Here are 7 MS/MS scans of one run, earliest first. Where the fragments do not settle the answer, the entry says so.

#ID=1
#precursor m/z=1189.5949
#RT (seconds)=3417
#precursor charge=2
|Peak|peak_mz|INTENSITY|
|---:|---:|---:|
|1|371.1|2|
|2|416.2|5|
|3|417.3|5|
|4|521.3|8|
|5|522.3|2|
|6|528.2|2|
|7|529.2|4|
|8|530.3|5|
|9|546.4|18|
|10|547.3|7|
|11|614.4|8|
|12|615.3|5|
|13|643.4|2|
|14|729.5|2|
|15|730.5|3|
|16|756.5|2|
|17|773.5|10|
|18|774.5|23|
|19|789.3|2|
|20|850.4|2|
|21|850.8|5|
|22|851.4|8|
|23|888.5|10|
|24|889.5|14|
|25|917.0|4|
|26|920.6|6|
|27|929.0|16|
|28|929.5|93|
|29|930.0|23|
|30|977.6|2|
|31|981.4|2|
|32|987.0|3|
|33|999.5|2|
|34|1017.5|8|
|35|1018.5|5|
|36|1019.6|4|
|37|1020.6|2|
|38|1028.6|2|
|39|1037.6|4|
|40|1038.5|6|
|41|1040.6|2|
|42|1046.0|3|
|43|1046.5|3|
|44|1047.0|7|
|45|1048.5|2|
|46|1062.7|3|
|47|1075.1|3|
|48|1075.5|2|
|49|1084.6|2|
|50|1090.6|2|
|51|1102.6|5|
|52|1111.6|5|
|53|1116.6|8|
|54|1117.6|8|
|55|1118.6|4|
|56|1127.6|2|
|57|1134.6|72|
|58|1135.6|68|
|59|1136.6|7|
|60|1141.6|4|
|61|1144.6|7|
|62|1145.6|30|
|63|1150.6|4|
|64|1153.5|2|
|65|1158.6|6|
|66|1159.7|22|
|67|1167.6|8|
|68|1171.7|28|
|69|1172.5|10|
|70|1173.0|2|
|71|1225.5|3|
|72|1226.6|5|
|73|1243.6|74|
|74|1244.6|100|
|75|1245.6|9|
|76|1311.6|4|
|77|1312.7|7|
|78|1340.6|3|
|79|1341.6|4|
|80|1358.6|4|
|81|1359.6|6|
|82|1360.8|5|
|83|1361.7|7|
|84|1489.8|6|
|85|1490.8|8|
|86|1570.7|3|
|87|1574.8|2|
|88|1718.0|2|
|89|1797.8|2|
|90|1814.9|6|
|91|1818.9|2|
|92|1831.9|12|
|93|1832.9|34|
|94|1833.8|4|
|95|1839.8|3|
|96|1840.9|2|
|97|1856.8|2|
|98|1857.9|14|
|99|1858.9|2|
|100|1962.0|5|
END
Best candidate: (tmtpro)-TDGSVVRDPEEVGADEELR via the M+1 peak
Estimated confidence: highly likely, 90%
Formula: C92[13C]7H162N26[15N]2O39 | Bond coverage: 8 of 18
Peak annotations:
417.3,y3
521.3,b2
522.3,b2 isotope
528.2,y4-H2O
529.2,y4-NH3
546.4,y4
547.3,y4 isotope
643.4,y5-H2O
789.3,y7
888.5,y8
929.0,y17++
999.5,y9-H2O
1017.5,y9
1018.5,y9 isotope
1019.6,b7
1020.6,b7 isotope
1116.6,b8-H2O
1134.6,b8
1225.5,y11-H2O
1226.6,y11-NH3
1243.6,y11
1340.6,y12-H2O
1341.6,y12-NH3
1358.6,y12
1360.8,b10
1489.8,b11
1814.9,b15-NH3
1831.9,b15
1839.8,y17-NH3
1840.9,y17-NH3 isotope

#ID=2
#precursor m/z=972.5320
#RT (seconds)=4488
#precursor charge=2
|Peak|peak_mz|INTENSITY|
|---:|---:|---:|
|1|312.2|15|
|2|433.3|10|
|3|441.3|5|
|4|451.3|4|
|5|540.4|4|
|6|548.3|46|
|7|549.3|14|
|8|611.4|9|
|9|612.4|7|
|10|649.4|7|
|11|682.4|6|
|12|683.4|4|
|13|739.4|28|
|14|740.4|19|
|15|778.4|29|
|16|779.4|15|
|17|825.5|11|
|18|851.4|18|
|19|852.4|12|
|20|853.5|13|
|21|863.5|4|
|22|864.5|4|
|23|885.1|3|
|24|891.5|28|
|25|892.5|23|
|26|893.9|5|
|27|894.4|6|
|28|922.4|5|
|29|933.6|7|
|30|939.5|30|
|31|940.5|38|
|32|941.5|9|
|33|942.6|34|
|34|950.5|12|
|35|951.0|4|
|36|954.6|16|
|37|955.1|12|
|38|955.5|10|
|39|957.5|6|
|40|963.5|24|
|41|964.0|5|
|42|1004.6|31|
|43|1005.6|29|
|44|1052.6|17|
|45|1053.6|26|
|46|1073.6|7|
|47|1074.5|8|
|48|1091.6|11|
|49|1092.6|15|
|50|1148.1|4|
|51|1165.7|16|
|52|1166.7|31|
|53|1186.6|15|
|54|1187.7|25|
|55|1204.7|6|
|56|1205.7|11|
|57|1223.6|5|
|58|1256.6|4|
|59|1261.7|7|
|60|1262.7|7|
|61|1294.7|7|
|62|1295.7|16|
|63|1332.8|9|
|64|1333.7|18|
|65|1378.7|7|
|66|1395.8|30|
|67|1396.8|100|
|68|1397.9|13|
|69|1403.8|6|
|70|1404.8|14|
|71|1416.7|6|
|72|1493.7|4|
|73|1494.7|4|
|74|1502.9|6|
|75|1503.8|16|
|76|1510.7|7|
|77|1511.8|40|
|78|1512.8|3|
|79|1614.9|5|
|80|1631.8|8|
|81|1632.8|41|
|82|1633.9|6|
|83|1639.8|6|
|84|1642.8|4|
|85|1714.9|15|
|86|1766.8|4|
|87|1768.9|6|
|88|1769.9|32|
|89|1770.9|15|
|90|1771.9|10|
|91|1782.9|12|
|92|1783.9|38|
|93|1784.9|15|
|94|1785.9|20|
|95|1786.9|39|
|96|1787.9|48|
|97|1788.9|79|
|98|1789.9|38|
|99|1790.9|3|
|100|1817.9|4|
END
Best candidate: (tmtpro)-QDTELLSLGAAVEHR via the M+1 peak
Estimated confidence: almost certain, 99%
Formula: C77[13C]7H140N22[15N]2O28 | Bond coverage: 14 of 14
Peak annotations:
312.2,y2
433.3,b1
441.3,y3
540.4,y4
548.3,b2
549.3,b2 isotope
611.4,y5
649.4,b3
682.4,y6
739.4,y7
778.4,b4
779.4,b4 isotope
852.4,y8
863.5,a5
891.5,b5
922.4,y9-NH3
939.5,y9
1004.6,b6
1052.6,y10
1073.6,b7-H2O
1074.5,b7-NH3
1091.6,b7
1165.7,y11
1186.6,b8-H2O
1187.7,b8-NH3
1204.7,b8
1261.7,b9
1294.7,y12
1332.8,b10
1378.7,y13-NH3
1395.8,y13
1403.8,b11
1493.7,y14-NH3
1494.7,y14-NH3 isotope
1502.9,b12
1510.7,y14
1614.9,b13-NH3
1631.8,b13
1768.9,b14

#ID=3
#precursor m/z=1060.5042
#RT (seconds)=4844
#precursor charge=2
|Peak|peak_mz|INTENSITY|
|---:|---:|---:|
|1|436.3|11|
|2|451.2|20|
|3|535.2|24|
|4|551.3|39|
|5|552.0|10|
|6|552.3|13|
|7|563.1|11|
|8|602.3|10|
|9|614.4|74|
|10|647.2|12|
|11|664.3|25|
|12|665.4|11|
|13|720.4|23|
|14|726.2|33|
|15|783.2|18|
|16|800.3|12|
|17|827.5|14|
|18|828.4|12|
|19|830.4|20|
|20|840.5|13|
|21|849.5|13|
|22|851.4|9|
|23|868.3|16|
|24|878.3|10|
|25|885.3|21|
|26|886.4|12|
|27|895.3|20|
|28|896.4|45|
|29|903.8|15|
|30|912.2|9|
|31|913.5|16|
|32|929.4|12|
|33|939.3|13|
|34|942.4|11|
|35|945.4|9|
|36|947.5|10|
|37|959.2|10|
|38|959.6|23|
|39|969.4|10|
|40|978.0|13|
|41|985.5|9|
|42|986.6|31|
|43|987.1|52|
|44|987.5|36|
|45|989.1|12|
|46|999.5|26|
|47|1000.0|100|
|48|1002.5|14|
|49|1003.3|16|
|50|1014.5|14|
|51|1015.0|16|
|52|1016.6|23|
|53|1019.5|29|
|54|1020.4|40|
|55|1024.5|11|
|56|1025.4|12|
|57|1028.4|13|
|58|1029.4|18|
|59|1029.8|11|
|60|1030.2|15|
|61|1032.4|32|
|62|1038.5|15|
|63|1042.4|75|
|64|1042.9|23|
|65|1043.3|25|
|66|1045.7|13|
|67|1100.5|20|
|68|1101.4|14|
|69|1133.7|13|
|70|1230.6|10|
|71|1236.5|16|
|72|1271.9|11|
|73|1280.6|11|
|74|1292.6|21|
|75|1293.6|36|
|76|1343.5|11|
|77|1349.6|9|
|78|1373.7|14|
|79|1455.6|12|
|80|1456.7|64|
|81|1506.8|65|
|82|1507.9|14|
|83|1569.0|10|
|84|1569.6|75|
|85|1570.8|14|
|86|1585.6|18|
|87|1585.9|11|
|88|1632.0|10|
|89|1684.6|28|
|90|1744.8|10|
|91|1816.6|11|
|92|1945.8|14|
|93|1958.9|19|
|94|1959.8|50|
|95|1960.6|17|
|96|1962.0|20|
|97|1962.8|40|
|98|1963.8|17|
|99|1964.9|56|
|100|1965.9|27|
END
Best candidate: (tmtpro)-MDIYGTDELLEAC(cam)ER via the M+1 peak
Estimated confidence: about even, 55%
Peak annotations:
436.3,b1
535.2,y4
551.3,b2
647.2,y5-NH3 or y11++
664.3,b3 or y5
827.5,b4
985.5,b6
1019.5,y8
1100.5,b7
1101.4,b7 isotope
1292.6,y11
1455.6,y12

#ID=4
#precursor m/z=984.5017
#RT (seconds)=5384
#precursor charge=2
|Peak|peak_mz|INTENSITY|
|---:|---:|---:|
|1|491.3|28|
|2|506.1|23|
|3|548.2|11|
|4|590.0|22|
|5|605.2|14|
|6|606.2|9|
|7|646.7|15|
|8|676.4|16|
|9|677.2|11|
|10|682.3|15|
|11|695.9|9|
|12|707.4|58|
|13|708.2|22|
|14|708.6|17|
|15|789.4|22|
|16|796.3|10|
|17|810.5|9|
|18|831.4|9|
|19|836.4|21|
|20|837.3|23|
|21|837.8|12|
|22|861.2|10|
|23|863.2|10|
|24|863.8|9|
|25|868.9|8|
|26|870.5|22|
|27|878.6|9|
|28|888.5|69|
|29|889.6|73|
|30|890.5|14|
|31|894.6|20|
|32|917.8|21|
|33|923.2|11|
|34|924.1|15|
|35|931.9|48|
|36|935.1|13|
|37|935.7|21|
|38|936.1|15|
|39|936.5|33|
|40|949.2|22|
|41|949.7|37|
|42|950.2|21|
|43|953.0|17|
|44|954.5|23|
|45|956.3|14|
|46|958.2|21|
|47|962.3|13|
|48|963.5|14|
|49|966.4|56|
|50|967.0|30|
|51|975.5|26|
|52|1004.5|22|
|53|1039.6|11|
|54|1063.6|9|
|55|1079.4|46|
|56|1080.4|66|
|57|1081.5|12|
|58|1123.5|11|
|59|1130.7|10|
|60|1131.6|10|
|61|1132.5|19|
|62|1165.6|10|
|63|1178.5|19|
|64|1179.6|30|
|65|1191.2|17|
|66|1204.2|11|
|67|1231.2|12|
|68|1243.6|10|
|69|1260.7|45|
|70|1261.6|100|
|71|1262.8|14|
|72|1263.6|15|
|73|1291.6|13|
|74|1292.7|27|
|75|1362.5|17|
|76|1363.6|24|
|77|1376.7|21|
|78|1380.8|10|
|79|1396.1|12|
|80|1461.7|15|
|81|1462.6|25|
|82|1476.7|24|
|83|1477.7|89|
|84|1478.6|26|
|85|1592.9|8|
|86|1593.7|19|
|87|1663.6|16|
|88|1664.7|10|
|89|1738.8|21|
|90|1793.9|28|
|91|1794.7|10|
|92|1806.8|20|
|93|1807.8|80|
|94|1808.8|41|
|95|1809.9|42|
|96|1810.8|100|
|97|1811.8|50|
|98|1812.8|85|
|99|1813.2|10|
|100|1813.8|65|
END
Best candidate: (tmtpro)-WTDEQ(deam)DVLAVMAER
Estimated confidence: about even, 60%
Lower-ranked matches: (tmtpro)-WTDEQDVLAVMAER via the M+1 peak (less likely, 30%)
A deamidated peptide is hard to tell from a heavier isotope of the unmodified one.
Peak annotations (best match):
491.3,b1
506.1,y4
605.2,y5
676.4,y6
707.4,b3
708.2,b3 isotope
789.4,y7
836.4,b4
870.5,y8-H2O
888.5,y8
975.5,prec-H2O++
1080.4,b6
1081.5,b6 isotope
1132.5,y10
1179.6,b7
1243.6,y11-H2O
1261.6,y11
1262.8,y11 isotope
1292.7,b8
1363.6,b9
1376.7,y12
1462.6,b10
1477.7,y13
1478.6,y13 isotope
1793.9,b13
1794.7,b13 isotope

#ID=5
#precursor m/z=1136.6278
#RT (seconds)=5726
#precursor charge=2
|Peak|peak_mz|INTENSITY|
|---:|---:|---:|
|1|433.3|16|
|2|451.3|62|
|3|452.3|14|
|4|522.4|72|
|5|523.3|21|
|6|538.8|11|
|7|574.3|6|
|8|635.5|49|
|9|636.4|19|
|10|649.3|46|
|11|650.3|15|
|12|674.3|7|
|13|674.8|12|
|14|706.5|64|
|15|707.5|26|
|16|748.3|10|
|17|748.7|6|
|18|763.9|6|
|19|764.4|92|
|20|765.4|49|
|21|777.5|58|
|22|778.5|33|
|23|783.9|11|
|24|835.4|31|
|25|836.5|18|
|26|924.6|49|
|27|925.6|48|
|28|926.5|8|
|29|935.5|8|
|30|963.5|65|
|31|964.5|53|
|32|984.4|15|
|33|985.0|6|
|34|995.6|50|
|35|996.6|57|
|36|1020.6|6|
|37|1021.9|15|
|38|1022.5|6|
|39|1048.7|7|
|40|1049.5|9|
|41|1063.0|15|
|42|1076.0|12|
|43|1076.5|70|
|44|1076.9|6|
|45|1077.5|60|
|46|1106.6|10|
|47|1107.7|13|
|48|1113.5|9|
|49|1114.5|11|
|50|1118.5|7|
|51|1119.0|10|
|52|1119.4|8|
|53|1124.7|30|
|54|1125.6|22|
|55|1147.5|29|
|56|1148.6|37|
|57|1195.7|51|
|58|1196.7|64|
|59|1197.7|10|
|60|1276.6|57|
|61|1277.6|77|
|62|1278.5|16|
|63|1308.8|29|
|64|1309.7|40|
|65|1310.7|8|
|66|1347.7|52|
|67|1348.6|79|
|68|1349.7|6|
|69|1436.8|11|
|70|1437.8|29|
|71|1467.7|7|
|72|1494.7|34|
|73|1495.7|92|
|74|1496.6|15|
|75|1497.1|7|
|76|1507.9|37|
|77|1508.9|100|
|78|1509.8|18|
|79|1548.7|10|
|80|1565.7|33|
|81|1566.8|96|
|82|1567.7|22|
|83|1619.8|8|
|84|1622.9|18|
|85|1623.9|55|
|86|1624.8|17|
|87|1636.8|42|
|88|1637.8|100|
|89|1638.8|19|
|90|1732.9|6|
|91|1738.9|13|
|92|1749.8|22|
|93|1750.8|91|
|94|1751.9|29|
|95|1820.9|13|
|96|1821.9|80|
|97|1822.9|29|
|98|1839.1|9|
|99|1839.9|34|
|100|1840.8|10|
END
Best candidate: (tmtpro)-QTDDAQLAEAFAALAK(tmtpro) via the M+1 peak
Estimated confidence: almost certain, 99%
Formula: C88[13C]14H165N21[15N]4O32 | Bond coverage: 14 of 15
Peak annotations:
433.3,b1
451.3,y1
452.3,y1 isotope
522.4,y2
523.3,y2 isotope
635.5,y3
636.4,y3 isotope
649.3,b3
650.3,b3 isotope
706.5,y4
707.5,y4 isotope
764.4,b4
765.4,b4 isotope
777.5,y5
778.5,y5 isotope
835.4,b5
836.5,b5 isotope
924.6,y6
935.5,a6
963.5,b6
995.6,y7
1048.7,a7
1076.5,b7
1106.6,y8-H2O
1107.7,y8-NH3
1124.7,y8
1125.6,y8 isotope
1147.5,b8
1195.7,y9
1276.6,b9
1308.8,y10
1347.7,b10
1436.8,y11
1494.7,b11
1507.9,y12
1548.7,b12-NH3
1565.7,b12
1619.8,b13-NH3
1622.9,y13
1636.8,b13
1732.9,b14-NH3
1749.8,b14
1820.9,b15
1839.1,y15

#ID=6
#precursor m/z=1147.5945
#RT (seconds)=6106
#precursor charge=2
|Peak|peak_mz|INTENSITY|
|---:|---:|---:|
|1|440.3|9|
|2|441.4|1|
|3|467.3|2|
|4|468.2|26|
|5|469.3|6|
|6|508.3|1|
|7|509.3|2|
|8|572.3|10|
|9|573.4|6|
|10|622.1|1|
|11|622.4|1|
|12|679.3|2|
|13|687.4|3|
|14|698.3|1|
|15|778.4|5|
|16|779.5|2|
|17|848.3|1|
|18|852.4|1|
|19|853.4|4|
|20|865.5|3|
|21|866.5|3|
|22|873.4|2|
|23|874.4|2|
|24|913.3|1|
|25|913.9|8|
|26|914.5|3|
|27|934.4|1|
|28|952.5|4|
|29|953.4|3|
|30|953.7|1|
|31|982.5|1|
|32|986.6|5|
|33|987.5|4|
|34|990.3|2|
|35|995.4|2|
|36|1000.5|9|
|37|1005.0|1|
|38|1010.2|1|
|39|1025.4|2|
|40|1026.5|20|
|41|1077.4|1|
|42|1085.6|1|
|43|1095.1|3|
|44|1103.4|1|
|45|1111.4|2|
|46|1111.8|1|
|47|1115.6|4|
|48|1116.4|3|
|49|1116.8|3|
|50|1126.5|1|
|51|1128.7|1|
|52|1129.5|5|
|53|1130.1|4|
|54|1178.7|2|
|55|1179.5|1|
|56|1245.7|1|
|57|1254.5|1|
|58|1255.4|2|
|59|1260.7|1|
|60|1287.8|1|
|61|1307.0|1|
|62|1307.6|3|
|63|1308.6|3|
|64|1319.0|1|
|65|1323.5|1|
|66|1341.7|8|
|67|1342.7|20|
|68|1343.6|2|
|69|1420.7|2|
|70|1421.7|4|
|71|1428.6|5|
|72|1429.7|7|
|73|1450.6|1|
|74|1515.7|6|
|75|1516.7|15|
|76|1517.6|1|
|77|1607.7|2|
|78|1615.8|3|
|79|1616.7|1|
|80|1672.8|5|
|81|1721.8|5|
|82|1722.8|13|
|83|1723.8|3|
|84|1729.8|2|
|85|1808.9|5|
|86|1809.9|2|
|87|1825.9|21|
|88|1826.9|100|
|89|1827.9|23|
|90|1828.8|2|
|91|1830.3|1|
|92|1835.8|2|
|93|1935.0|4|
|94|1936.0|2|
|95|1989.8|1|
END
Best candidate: (tmtpro)-YPGGVSSPEELWDLVAGGR via the M+1 peak
Estimated confidence: almost certain, 99%
Formula: C97[13C]7H158N24[15N]2O32 | Bond coverage: 9 of 18
Peak annotations:
440.3,a1
468.2,b1
469.3,b1 isotope
572.3,y6
687.4,y7
778.4,b5
779.5,b5 isotope
865.5,b6
873.4,y8
952.5,b7
953.4,b7 isotope
986.6,y9
987.5,y9 isotope
1115.6,y10
1116.4,y10 isotope
1307.6,b10
1341.7,y12
1420.7,b11
1428.6,y13
1515.7,y14
1721.8,b13
1808.9,y18-NH3
1809.9,y18-NH3 isotope
1825.9,y18

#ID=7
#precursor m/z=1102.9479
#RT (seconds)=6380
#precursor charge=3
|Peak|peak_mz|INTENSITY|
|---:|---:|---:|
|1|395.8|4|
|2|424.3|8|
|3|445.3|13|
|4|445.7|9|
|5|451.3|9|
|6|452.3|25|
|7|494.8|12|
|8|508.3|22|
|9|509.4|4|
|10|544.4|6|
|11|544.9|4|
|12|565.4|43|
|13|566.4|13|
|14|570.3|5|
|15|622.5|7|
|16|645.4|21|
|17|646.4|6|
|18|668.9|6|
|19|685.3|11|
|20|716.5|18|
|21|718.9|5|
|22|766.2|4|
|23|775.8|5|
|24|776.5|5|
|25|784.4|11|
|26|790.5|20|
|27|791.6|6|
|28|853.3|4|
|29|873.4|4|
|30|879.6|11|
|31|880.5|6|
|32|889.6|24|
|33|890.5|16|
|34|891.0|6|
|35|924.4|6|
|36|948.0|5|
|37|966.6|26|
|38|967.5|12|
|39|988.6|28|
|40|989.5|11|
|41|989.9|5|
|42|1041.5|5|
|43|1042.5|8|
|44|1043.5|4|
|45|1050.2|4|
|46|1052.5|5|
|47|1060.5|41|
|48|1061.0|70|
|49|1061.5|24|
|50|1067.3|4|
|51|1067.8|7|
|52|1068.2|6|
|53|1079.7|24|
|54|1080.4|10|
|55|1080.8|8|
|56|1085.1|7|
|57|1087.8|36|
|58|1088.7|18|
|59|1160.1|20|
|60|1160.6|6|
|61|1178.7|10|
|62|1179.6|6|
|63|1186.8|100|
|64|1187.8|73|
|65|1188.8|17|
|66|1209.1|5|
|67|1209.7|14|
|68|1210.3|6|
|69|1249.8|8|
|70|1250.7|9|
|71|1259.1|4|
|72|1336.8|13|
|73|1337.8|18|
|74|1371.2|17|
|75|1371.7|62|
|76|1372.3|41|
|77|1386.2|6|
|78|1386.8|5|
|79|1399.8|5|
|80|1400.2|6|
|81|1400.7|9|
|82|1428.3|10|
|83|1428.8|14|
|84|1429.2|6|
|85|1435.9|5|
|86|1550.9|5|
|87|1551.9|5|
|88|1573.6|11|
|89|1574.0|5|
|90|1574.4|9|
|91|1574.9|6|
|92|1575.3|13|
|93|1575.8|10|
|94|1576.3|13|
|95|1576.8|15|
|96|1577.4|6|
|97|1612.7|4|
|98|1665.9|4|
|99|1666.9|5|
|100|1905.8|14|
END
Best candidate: (tmtpro)-FLPQVVVVPEDIDDVSAVLSYAHGK(tmtpro) via the M+1 peak
Estimated confidence: almost certain, 99%
Formula: C140[13C]14H243N31[15N]4O44 | Bond coverage: 20 of 24
Peak annotations:
424.3,a1
445.3,b5++
451.3,y1
452.3,b1
508.3,y2
509.4,y2 isotope
565.4,b2
566.4,b2 isotope
645.4,y3
646.4,y3 isotope
668.9,y10++
716.5,y4
790.5,b4
791.6,b4 isotope
879.6,y5
880.5,y5 isotope
889.6,b5
890.5,b5 isotope
966.6,y6
967.5,y6 isotope
988.6,b6
989.5,b6 isotope
1061.0,y17++
1079.7,y7
1087.8,b7
1088.7,b7 isotope
1160.6,y8-H2O
1178.7,y8
1179.6,y8 isotope
1186.8,b8
1187.8,b8 isotope
1209.1,y20++
1249.8,y9
1336.8,y10
1371.7,y23++
1399.8,b23++
1428.8,b24++
1435.9,y11
1550.9,y12
1551.9,y12 isotope
1665.9,y13
1666.9,y13 isotope

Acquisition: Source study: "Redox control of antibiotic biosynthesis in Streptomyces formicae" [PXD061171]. Species of origin: Streptomyces formicae. Recorded for this sample: material: whole-cell biomass; medium: SFM agar; time: 5 days growth. Proteins were digested with trypsin. Precursors were fragmented using CID; instrument: Orbitrap Eclipse. Low-resolution MS/MS; allow 0.5 m/z on fragment masses.